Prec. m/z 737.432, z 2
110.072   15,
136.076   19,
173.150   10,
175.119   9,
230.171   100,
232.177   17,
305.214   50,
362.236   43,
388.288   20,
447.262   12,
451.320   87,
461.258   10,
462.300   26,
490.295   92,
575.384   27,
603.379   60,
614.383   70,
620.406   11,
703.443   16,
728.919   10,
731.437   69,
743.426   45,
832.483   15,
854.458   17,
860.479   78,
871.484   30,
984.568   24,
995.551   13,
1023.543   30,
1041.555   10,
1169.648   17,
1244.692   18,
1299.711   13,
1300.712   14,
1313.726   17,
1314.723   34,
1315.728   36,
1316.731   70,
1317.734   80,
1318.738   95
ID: (tmtpro)-GQLQEYK(tmtpro), confident
Calculated monoisotopic mass: 1472.8484 Da; Bonds covered: 6 of 6
Ions assigned:
110.072   15 ?,
136.076   19 Imm-Y,
173.150   10 ?,
175.119   9 ?,
230.171   100 ?,
232.177   17 ?,
305.214   50 cleaved tag,
362.236   43 b1,
388.288   20 ?,
447.262   12 ?,
451.320   87 y1,
461.258   10 ?,
462.300   26 a2,
490.295   92 b2,
575.384   27 a3,
603.379   60 b3,
614.383   70 y2,
620.406   11 ?,
703.443   16 a4,
728.919   10 p-NH3^2,
731.437   69 b4,
743.426   45 y3,
832.483   15 a5,
854.458   17 y4-NH3,
860.479   78 b5,
871.484   30 y4,
984.568   24 y5,
995.551   13 a6,
1023.543   30 b6,
1041.555   10 ?,
1169.648   17 ?,
1244.692   18 ?,
1299.711   13 ?,
1300.712   14 ?,
1313.726   17 ?,
1314.723   34 ?,
1315.728   36 ?,
1316.731   70 ?,
1317.734   80 ?,
1318.738   95 ?

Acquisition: The sample analysed here came from Arabidopsis thaliana. The proteins had been digested by trypsin. Spectra from Q Exactive HF, fragmentation method HCD.